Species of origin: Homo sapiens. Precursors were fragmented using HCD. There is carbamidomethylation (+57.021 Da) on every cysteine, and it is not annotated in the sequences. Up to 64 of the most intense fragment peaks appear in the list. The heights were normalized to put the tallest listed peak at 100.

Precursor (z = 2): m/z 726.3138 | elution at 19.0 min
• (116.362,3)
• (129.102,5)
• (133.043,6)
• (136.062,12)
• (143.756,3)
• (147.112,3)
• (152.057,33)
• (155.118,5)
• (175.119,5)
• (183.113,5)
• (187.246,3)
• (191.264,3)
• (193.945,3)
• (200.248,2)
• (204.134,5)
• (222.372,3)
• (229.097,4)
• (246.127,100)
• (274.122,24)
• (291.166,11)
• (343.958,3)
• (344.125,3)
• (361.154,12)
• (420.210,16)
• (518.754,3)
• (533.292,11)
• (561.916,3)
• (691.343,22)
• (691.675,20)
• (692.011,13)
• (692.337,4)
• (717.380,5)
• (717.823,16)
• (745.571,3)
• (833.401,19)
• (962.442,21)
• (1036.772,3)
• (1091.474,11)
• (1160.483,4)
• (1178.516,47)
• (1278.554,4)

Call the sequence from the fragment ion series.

Taking the precursor at m/z 726.3138 with its charge of 2+, we get a neutral mass of 1450.613 Da.

y series, C-terminal end first, starting from the mass of water plus a proton (19.018):
y1 147.112: +128.094 = K
y2 204.134: +57.022 = G
y3 291.166: +87.032 = S
y4 420.210: +129.044 = E
y5 533.292: +113.082 = L/I
y(n) 833.401: +300.109 = a gap that fits H + Y, or N + W (order open)
y(n) 962.442: +129.041 = E
y(n) 1178.516: +216.074 = a gap that fits D + T, or E + S (order open)
From the final y ion to the full peptide (MH+): 273.10 = a gap that fits C(+57.02) + L/I, or S + W (order open)

Series: b; read from: N-terminus; start: a proton (1.007):
b2 274.122: +273.115 = a gap that fits C(+57.02) + L/I, or S + W (order open)
b3 361.154: +87.032 = S

Between the cleavages of b 361.154 and y 962.442, by the precursor mass: 129.03 = E

Combined: [gap 273.115]SEE[gap 300.109]LESGK. These steps give only the mass of each gap. Each L may be isoleucine.

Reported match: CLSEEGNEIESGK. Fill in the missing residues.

C(+57.02)L accounts for the 273.115 gap (calc. 273.115).
GNE accounts for the 300.109 gap (calc. 300.107).
Calculated mass 1450.625 Da; observed 1450.613 Da.

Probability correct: 90%
Interpreted peaks: 129.102 (y1-H2O); 133.043 (a1); 147.112 (y1); 204.134 (y2); 246.127 (a2); 274.122 (b2); 291.166 (y3); 361.154 (b3); 420.210 (y4); 533.292 (y5); 833.401 (y8); 962.442 (y9); 1178.516 (y11)